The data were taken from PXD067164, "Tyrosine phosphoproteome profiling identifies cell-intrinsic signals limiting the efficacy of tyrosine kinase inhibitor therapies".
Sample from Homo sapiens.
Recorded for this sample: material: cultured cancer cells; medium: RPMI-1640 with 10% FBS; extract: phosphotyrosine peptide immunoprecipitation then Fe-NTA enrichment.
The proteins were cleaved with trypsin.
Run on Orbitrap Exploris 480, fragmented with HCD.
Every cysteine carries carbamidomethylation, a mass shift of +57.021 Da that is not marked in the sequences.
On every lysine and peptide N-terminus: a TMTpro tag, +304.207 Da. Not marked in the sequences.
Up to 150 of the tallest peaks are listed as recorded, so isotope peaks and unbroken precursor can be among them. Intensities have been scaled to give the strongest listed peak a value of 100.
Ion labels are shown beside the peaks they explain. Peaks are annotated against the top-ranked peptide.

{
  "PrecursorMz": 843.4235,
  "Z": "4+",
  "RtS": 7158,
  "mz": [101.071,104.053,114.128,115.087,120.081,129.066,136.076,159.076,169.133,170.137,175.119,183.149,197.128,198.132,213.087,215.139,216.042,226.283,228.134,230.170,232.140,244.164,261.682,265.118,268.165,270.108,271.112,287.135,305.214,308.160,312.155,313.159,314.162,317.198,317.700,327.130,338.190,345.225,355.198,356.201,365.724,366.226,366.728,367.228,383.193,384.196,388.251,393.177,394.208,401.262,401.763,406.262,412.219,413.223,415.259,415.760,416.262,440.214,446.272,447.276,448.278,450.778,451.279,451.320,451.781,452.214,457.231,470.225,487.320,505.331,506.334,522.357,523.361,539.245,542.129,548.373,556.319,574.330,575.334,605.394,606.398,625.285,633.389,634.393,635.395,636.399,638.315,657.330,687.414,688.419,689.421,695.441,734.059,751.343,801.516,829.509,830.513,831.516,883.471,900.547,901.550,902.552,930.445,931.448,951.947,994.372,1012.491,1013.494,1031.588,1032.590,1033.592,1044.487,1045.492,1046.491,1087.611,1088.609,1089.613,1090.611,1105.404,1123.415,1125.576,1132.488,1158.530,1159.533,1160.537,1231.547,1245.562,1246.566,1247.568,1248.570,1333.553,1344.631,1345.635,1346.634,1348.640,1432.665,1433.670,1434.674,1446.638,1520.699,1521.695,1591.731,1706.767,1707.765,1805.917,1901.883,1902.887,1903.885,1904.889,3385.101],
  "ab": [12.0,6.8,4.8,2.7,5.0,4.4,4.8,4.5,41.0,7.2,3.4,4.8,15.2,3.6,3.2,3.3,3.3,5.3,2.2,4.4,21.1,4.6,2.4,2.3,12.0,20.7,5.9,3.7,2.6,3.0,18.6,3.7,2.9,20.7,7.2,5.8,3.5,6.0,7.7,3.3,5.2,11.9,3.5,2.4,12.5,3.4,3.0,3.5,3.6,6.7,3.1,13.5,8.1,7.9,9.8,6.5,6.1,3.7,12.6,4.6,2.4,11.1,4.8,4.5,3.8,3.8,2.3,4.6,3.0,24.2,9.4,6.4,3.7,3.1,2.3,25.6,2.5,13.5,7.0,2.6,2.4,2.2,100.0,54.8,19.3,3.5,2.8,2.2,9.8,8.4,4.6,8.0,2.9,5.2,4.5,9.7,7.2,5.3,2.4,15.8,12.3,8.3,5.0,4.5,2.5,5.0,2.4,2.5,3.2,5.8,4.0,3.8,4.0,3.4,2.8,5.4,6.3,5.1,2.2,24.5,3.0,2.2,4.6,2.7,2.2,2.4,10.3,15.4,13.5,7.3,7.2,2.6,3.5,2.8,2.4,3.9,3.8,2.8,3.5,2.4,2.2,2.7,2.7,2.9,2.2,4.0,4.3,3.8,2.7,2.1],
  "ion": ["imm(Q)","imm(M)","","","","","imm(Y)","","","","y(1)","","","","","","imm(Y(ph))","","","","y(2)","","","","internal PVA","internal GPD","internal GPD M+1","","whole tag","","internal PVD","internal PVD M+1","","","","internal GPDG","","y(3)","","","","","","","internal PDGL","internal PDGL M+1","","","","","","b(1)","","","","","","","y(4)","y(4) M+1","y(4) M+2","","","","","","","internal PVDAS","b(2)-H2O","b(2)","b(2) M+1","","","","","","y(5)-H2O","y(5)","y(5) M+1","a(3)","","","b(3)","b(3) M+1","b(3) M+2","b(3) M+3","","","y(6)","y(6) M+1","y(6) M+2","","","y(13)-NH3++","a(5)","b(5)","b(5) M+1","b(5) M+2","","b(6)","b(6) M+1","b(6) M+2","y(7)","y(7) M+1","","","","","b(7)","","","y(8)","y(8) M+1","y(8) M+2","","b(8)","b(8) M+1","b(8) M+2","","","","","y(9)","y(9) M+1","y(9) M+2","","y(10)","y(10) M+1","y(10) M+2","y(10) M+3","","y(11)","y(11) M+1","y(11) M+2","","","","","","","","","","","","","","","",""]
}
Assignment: TVQPVAMGPDGLPVDASSVSNNY[Phospho]IQTLGR, probability 0.99
Modified residues: phosphorylation on Y23
Mass error: +1.4 ppm
Intensity explained: 57%
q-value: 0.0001
Protein match: Catenin delta-1 (CTNND1, O60716)
Measured neutral mass: 3369.665 Da